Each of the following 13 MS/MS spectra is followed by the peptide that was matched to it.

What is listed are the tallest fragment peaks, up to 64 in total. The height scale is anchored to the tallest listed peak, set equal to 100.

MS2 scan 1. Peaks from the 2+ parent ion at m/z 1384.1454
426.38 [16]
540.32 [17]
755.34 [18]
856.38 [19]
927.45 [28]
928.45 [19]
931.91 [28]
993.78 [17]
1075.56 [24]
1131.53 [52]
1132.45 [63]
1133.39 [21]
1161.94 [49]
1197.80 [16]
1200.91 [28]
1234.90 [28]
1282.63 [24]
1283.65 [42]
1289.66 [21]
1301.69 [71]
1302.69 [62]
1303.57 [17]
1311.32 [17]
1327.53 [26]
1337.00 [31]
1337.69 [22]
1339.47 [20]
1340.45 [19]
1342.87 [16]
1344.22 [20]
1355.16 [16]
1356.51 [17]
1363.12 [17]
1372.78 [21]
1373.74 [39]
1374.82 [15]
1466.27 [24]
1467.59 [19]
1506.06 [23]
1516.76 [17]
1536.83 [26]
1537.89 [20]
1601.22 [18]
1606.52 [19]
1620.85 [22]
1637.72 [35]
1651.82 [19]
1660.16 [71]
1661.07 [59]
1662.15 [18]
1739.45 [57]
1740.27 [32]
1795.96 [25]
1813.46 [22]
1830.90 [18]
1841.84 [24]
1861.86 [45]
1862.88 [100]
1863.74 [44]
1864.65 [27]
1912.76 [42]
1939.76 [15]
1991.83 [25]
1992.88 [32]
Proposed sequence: NWITFDEPNDYAGLGFATSQNPPGR
P(correct): 90%
Annotation: y13+ (1301.69), y13+ isotope (1302.69), y11+ (1131.53), y18+ (1861.86), y9+ (927.45), y14+ (1372.78), y9+ isotope (928.45), y8+ (856.38), y7+ (755.34), y5+ (540.32), y4+ (426.38)

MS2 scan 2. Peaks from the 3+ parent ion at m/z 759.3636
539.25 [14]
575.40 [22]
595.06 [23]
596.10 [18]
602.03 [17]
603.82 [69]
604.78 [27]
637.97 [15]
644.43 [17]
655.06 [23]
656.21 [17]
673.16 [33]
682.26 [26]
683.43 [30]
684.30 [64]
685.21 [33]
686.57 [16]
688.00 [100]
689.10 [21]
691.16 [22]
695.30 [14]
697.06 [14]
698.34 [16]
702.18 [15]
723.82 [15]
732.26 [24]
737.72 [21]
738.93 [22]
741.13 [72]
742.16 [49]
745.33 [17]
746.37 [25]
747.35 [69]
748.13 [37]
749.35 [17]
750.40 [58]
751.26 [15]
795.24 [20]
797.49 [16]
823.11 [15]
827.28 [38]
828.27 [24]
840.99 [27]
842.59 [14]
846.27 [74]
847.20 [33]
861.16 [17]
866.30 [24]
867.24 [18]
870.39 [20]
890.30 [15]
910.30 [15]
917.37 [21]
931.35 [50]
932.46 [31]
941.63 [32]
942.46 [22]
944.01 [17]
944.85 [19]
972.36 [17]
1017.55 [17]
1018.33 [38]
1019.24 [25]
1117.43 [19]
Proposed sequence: DGM[Oxidation]YLGLGSGPASSTAISYVGEK
P(correct): 90%
Annotation: y14++ (684.30), y18++ (840.99), y6+ (682.26), y8+ (866.30), b20++ (972.36), b9+ (910.30)

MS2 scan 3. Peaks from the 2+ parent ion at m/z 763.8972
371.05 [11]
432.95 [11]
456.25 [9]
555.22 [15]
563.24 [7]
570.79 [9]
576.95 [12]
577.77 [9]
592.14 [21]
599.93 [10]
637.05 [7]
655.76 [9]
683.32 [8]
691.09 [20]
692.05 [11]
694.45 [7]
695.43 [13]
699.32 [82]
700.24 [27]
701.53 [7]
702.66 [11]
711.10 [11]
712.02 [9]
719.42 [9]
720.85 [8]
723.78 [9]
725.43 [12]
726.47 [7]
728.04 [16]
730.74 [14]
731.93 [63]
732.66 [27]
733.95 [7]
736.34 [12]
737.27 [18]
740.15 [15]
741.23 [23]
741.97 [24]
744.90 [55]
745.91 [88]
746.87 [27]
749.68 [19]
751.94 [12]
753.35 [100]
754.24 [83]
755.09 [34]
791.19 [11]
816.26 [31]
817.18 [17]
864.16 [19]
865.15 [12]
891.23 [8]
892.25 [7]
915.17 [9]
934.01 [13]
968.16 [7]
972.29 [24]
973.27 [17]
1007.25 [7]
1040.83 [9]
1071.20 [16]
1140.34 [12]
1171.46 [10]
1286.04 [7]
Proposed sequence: LKDVVGVGM[Oxidation]SYQSK
P(correct): 90%
Annotation: y7+ (816.26), y9+ (972.29), y6-H2O+ (741.23), y7+ isotope (817.18), y9+ isotope (973.27), b5+ (555.22), b4+ (456.25), y8+ (915.17), a7+ (683.32), b7-NH3+ (694.45)

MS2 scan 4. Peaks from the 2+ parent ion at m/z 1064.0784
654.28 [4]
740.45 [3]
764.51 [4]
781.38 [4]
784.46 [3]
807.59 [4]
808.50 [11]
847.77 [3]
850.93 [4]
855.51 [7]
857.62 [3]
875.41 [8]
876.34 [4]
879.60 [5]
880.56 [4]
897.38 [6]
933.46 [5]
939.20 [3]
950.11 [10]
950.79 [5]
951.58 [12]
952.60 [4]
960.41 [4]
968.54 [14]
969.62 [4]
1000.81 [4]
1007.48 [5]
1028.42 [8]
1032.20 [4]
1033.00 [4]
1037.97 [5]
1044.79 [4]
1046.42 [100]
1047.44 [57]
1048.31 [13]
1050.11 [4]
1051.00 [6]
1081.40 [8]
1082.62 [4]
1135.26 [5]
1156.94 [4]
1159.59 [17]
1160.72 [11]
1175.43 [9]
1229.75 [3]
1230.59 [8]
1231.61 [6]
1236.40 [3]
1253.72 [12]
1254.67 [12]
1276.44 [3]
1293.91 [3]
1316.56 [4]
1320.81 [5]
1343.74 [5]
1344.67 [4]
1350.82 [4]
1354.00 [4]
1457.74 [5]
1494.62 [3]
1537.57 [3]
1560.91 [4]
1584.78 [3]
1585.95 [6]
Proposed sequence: TDGGLNLLLALPPAQMDLFK
P(correct): 90%
Annotation: y9+ (1046.42), y9+ isotope (1047.44), y10+ (1159.59), b10+ (968.54), b10-NH3+ (951.58), y10+ isotope (1160.72), y11+ (1230.59), b11+ (1081.40), y9-H2O+ (1028.42), y11+ isotope (1231.61), b9+ (897.38), b15-NH3+ (1457.74), y12+ (1343.74), b7-NH3+ (654.28), y12+ isotope (1344.67), b10+ isotope (969.62), b10-NH3+ isotope (952.60), y6+ (781.38), b8+ (784.46)

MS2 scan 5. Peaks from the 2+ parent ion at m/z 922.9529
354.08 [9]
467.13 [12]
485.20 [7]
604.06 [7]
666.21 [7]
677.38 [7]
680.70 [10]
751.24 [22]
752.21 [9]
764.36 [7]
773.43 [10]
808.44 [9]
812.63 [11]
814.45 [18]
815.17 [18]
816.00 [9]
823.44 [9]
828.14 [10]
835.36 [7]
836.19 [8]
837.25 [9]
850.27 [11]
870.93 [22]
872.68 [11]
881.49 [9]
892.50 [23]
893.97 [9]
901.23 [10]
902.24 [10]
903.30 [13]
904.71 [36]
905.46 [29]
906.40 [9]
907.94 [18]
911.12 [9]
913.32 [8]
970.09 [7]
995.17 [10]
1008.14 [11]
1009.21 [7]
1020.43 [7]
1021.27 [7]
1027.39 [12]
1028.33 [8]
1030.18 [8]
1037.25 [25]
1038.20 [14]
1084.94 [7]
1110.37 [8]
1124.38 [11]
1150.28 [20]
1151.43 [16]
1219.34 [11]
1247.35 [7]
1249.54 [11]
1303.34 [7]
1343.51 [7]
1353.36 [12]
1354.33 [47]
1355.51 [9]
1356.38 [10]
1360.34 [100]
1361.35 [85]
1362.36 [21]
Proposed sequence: EGQGLPLLEELM[Oxidation]QDEK
P(correct): 90%
Annotation: y11+ (1360.34), y11+ isotope (1361.35), y8+ (1037.25), y9+ (1150.28), y7+ (907.94), y9+ isotope (1151.43), y8+ isotope (1038.20), b5-H2O+ (467.13), y11++ (680.70), b4-H2O+ (354.08), y11-NH3+ (1343.51), b5+ (485.20), y5+ (666.21)

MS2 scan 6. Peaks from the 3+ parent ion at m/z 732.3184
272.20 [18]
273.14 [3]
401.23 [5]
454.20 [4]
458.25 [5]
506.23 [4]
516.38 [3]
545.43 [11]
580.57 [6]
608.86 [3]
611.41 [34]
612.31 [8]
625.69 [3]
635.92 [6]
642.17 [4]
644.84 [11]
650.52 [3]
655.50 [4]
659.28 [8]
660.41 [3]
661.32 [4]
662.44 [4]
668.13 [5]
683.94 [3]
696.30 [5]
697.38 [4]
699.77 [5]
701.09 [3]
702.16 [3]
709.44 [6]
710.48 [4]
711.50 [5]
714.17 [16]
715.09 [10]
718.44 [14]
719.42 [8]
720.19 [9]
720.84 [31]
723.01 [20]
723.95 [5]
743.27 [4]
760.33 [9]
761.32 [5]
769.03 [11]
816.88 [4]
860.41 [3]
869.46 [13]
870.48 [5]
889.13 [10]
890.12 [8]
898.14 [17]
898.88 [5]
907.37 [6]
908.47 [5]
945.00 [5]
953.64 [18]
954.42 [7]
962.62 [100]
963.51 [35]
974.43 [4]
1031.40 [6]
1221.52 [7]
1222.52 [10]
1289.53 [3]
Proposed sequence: HVSGEWDGYGAEFTNSGEPR
P(correct): 98%
Annotation: b18++ (962.62), y2+ (272.20), b18-H2O++ (953.64), b17++ (898.14), b13++ (718.44), b16++ (869.46), b12++ (644.84), b14++ (769.03), b17-H2O++ (889.13), y7+ (760.33), y6+ (659.28), y8+ (907.37), b9+ (1031.40), y4+ (458.25), y7+ isotope (761.32), y3+ (401.23), b6+ (696.30), y6+ isotope (660.41), b9++ (516.38)

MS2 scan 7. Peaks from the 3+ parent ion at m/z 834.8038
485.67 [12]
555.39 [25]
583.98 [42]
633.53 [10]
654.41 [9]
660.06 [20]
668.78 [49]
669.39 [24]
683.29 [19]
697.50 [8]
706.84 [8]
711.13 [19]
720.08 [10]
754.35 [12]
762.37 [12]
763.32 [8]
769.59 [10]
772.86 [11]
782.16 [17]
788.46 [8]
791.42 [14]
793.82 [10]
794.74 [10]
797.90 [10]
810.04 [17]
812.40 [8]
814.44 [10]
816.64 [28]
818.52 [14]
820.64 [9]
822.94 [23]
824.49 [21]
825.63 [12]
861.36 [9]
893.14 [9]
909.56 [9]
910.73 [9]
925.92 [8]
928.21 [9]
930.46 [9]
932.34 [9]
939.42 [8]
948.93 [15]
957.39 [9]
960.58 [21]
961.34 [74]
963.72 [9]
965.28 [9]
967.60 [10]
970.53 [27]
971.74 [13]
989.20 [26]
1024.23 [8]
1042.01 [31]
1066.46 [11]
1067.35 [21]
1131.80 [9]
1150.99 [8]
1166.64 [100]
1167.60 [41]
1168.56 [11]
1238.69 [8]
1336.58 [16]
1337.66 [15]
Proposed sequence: QLQEAIANQLQVPVPAQVISIDK
P(correct): 90%
Annotation: y11+ (1166.64), b12++ (668.78), y11++ (583.98), y11+ isotope (1167.60), y9+ (970.53), y20++ (1067.35), b6+ (683.29), b12+ (1336.58), b12+ isotope (1337.66), b7+ (754.35), y12++ (633.53), y17++ (910.73), y13++ (697.50)

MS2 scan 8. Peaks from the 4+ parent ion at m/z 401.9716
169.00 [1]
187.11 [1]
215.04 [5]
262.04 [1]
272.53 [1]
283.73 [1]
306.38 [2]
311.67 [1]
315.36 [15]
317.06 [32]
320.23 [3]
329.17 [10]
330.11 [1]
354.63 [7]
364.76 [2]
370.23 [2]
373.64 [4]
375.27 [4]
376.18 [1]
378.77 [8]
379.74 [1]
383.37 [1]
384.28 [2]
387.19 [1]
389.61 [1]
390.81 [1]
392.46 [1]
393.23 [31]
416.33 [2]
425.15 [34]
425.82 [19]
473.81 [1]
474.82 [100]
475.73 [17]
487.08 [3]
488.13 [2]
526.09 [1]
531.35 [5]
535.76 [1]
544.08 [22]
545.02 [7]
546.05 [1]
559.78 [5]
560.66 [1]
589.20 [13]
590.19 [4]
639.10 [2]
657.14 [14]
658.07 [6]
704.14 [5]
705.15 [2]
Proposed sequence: KNDEGLVVNTYKPK
P(correct): 99%
Annotation: y8++ (474.82), y7++ (425.15), y8+++ (317.06), b5+ (544.08), b6+ (657.14), b6++ (329.17), b7++ (378.77), b5+ isotope (545.02), y9+++ (354.63), b6+ isotope (658.07), y9++ (531.35), y10++ (559.78), a2+ (215.04), y10+++ (373.64), b4+ (487.08)

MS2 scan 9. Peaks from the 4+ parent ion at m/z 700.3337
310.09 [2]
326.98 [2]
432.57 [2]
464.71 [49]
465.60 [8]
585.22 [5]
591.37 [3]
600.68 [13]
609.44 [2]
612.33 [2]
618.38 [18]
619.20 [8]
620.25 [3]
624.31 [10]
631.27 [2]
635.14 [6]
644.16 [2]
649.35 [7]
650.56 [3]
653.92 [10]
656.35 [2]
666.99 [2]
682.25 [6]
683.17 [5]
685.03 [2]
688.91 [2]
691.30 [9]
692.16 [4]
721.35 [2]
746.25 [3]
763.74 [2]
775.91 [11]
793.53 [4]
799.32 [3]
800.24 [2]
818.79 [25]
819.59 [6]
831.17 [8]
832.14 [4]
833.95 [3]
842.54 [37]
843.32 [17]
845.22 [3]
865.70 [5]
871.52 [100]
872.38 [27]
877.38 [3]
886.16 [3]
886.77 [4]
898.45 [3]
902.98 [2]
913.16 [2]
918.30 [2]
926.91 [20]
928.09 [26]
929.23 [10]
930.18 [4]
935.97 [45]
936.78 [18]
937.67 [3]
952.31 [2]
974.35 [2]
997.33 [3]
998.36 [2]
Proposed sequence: DASAENIVQSHVGHYYVPPDPM[Oxidation]EVK
P(correct): 99%
Annotation: y23+++ (871.52), y8++ or b9++ (464.71), y16++ or b17++ (935.97), y22+++ (842.54), y8+ or b9+ (928.09), y21+++ (818.79), b17-H2O++ or y16-H2O++ (926.91), y20+++ (775.91), y16+++ or b17+++ (624.31), y7+ (831.17), y7+ isotope (832.14), b10-H2O+ (997.33), b16++ (886.16), b4-H2O+ (326.98), b10-H2O+ isotope (998.36)

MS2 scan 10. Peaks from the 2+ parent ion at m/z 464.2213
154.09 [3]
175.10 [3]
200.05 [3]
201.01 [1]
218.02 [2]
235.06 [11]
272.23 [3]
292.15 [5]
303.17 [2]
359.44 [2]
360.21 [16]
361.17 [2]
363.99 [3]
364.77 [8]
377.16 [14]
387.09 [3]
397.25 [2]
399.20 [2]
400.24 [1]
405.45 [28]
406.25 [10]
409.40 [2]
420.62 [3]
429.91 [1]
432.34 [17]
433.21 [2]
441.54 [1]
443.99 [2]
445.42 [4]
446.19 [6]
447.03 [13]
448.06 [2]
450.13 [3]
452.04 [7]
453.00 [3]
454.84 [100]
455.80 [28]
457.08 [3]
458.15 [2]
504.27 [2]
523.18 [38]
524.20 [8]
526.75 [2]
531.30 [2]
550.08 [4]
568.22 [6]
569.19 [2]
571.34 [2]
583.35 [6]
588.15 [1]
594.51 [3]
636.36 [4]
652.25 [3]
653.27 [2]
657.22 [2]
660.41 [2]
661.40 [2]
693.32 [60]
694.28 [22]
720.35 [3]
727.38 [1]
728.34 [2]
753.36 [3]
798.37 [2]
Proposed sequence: SM[Oxidation]GLYGQR
P(correct): 99%
Annotation: parent-H2O++ (454.84), y6+ (693.32), y4+ (523.18), y6+ isotope (694.28), y3+ (360.21), a4+ (377.16), b2+ (235.06), y4+ isotope (524.20), b5+ (568.22), b3+ (292.15), y5+ (636.36), y1+ (175.10), b7+ (753.36), b4-H2O+ (387.09), y2+ (303.17), y3+ isotope (361.17), b5+ isotope (569.19)

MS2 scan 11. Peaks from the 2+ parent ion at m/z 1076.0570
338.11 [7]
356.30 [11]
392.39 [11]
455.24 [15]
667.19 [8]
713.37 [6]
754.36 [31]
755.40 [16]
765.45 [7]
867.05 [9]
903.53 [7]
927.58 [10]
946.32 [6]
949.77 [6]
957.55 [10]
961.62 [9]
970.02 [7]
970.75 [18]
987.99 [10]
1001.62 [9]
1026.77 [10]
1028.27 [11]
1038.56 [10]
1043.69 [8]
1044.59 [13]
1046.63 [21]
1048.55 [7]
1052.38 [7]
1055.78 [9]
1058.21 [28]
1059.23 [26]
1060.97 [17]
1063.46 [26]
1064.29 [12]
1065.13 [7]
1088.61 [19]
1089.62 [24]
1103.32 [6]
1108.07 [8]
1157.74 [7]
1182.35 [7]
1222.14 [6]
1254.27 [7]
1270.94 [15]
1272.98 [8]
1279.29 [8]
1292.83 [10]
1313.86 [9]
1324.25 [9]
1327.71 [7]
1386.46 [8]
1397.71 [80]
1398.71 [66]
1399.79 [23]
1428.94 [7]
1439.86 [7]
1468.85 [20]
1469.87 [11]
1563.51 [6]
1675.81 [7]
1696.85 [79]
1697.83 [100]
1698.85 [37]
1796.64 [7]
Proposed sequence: FHAVPMAPPDPILGVSEAFR
P(correct): 90%
Annotation: y16+ isotope (1697.83), y13+ (1397.71), y16+ (1696.85), y13+ isotope (1398.71), b7+ (754.36), b10+ (1063.46), y14+ (1468.85), y10+ (1088.61), b7+ isotope (755.40), b4+ (455.24), b10+ isotope (1064.29), b3+ (356.30), y14+ isotope (1469.87), y7+ (765.45), b3-H2O+ (338.11), b14-H2O++ (713.37)

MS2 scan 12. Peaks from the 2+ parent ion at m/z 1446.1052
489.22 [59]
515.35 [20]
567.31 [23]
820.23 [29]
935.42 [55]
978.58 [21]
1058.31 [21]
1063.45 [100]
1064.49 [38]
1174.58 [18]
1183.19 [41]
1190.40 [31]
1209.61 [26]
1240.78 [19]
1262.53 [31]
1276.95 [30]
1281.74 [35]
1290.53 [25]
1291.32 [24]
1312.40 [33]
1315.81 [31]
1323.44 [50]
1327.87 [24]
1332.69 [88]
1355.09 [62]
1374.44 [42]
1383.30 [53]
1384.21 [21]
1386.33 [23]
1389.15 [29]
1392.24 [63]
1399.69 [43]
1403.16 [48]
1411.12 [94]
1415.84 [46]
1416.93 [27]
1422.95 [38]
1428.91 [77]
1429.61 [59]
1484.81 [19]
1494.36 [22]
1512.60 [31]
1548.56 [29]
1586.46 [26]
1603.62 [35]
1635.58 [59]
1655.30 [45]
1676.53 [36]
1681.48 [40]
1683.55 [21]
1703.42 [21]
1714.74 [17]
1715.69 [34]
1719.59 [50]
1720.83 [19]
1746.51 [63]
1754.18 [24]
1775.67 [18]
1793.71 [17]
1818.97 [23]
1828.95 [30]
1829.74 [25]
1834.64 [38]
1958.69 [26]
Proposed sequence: IDLATGQEGGDDGDEQNIENSEDGQER
P(correct): 90%
Annotation: y9+ (1063.45), y4+ (489.22), y15+ (1719.59), y9+ isotope (1064.49), y16+ (1834.64), b17+ (1715.69), b18+ (1828.95), y7+ (820.23), y11+ (1290.53)

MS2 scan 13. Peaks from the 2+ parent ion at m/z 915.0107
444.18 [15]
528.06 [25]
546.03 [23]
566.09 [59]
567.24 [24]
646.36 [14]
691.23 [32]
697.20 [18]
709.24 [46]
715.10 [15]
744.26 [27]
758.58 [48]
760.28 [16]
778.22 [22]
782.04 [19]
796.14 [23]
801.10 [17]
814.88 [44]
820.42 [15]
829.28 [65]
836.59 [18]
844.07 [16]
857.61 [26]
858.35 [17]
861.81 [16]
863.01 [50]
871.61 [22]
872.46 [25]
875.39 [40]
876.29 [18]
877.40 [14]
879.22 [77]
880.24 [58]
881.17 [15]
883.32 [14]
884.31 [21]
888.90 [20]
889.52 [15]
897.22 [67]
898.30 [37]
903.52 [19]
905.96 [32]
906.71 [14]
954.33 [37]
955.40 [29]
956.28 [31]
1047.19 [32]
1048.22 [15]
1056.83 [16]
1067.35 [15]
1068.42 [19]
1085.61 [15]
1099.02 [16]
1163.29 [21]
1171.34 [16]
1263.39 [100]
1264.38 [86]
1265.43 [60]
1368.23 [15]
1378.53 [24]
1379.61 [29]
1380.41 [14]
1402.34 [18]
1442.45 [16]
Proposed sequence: LSLHDPVLPLNIEGPSK
P(correct): 99%
Annotation: y12+ (1263.39), y12+ isotope (1264.38), b5+ (566.09), y14++ (758.58), y15++ (814.88), b8+ (875.39), y9+ (954.33), parent-H2O++ (905.96), y7+ or b7-H2O+ (744.26), b5+ isotope (567.24), y13+ (1378.53), b8+ isotope (876.29), b10+ (1085.61), y10+ or b10-H2O+ (1067.35)

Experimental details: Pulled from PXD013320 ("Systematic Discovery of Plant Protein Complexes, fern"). The sample was taken from Ceratopteris richardii. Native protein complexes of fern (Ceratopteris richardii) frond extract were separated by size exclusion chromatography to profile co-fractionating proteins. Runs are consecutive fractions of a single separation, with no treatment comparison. Frozen fronds powdered, extracted in Tris/NaCl/NP40 buffer, fractionated by SEC (BioSep SEC-s4000), SP3 bead digestion with trypsin, C18 desalting, Orbitrap Fusion data-dependent CID, 75 min gradient. For digestion, trypsin was used. Data were collected on Orbitrap Fusion. Fragments were measured at unit resolution, so match them within 0.5 m/z.